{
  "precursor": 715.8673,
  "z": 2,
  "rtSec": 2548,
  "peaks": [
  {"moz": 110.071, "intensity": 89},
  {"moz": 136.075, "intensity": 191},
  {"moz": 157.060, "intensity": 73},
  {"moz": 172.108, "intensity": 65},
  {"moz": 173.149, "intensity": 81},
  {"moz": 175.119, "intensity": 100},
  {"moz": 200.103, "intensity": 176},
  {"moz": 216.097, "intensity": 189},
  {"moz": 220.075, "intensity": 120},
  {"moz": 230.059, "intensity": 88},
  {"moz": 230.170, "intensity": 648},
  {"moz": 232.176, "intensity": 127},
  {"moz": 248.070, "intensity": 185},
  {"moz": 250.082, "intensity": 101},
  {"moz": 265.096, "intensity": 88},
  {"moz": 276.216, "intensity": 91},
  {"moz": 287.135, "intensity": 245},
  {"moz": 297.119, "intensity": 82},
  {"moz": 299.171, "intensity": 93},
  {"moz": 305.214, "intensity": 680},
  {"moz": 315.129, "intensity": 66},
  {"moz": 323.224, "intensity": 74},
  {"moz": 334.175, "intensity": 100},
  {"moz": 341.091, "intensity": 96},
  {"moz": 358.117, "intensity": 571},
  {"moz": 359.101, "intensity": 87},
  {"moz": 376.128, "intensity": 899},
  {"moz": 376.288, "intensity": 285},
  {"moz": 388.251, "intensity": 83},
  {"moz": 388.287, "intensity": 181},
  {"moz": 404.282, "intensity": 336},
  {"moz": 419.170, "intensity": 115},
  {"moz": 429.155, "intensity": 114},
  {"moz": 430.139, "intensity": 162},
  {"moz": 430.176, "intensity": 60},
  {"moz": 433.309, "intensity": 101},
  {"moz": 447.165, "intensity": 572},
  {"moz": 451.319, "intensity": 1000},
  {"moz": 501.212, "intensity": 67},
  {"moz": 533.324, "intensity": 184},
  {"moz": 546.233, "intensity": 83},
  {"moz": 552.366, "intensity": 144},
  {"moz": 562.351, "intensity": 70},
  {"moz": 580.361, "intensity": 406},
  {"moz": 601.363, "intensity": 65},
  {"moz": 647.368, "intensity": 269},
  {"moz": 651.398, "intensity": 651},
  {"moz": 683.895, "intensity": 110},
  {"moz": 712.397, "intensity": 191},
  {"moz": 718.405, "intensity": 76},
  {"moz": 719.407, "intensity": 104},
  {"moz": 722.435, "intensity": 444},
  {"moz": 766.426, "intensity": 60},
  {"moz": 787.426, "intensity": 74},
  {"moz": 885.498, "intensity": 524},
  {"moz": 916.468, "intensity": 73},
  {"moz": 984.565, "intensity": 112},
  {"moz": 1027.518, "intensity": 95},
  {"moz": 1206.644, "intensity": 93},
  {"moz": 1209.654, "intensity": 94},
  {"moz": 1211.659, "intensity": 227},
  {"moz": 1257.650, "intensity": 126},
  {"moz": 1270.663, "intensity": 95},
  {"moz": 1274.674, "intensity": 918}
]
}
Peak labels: y1 (451.319), y2 (580.361), y3 (651.398), y4 (722.435), y5 (885.498), y6 (984.565), b2 (248.070), b3 (376.128), b4 (447.165), b5 (546.233), y1-H2O (433.309), y2-H2O (562.351), b2-H2O (230.059), b3-H2O (358.117), b3-NH3 (359.101), b4-H2O (429.155), b4-NH3 (430.139), a2 (220.075), a4 (419.170), internal-QA-CO (172.108), internal-QA (200.103), internal-SQ (216.097), internal-SQA (287.135), internal-QAV (299.171), internal-AVY (334.175), imm(Y) (136.075), intact tag (305.214)
Best candidate: C[Carbamidomethyl]SQAVYAAEK[TMTpro] 0.99
PTMs: carbamidomethylation on C1 and a TMTpro tag on K10
Formula: C55[13C]7H100N14[15N]2O20S
Error: +0.3 ppm
Matched intensity: 58%
Backbone bonds with an ion: 8 of 9
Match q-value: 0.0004
Protein: Cysteine and glycine-rich protein 1 (Csrp1, P97315)
Residues: 122-131
Species: Mus musculus

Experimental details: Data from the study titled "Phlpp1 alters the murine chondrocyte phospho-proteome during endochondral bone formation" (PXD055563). Sample: Mus musculus. Sample details: material: chondrocytes; extract: total protein (unenriched); fraction: 02. Proteolytic enzyme: trypsin. Acquired on Orbitrap Fusion Lumos.